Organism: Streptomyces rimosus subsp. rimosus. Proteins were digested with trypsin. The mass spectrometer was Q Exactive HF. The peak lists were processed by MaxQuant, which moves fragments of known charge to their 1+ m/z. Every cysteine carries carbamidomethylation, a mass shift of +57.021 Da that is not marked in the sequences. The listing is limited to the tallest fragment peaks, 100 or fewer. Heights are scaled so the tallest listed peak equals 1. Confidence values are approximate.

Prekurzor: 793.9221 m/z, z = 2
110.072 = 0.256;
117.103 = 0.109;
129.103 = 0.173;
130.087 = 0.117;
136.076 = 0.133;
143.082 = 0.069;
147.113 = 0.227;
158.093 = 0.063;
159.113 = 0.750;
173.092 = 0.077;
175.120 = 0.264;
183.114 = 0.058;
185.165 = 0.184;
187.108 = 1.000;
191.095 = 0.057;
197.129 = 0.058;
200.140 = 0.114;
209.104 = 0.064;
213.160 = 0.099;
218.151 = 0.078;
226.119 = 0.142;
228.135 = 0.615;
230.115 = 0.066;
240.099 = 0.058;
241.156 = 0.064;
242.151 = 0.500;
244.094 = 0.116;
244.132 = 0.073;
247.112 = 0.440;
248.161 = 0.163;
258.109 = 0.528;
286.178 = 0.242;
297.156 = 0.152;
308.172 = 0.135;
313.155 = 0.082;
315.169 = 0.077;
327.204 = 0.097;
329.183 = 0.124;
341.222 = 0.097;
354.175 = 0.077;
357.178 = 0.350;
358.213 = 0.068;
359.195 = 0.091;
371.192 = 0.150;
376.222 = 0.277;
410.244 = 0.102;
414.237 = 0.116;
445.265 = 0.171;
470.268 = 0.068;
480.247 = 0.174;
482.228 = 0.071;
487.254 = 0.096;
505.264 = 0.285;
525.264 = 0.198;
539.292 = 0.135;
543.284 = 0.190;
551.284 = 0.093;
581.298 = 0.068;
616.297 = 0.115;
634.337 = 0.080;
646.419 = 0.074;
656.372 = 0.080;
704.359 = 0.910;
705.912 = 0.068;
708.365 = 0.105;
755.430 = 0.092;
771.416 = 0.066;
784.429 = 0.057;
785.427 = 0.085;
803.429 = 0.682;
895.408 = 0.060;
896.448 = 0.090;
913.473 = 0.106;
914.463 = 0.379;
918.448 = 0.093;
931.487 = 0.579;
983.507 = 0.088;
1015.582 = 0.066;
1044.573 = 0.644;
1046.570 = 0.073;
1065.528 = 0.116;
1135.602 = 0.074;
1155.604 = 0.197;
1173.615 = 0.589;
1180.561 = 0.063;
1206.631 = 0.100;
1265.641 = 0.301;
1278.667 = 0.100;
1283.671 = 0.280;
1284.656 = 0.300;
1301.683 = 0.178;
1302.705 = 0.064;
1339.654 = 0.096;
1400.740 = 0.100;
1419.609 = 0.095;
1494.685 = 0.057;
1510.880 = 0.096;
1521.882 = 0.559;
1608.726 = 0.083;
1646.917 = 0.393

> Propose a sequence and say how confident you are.
SVVQELQVAQEQTK (confidence 99%)

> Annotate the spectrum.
{"147.113": "y1 +K", "248.161": "y2 +T", "376.222": "y3 +Q", "505.264": "y4 +E", "704.359": "y6 +AQ", "803.429": "y7 +V", "931.487": "y8 +Q", "1044.573": "y9 +L", "1173.615": "y10 +E", "1301.683": "y11 +Q", "1400.740": "y12 +V", "187.108": "b2 +SV", "286.178": "b3 +V", "414.237": "b4 +Q", "543.284": "b5 +E", "656.372": "b6 +L", "784.429": "b7 +Q", "129.103": "y1-H2O", "130.087": "y1-NH3", "358.213": "y3-H2O", "359.195": "y3-NH3", "487.254": "y4-H2O", "616.297": "y5-NH3", "785.427": "y7-H2O", "913.473": "y8-H2O", "914.463": "y8-NH3", "1155.604": "y10-H2O", "1283.671": "y11-H2O", "1284.656": "y11-NH3", "525.264": "b5-H2O", "159.113": "a2", "200.140": "int(VQ-CO)", "228.135": "int(VQ)", "230.115": "int(QT)", "240.099": "int(QE-H2O)", "242.151": "int(LQ)", "258.109": "int(QE)", "327.204": "int(VVQ)", "341.222": "int(LQV)", "357.178": "int(VQE)", "371.192": "int(QEL)"}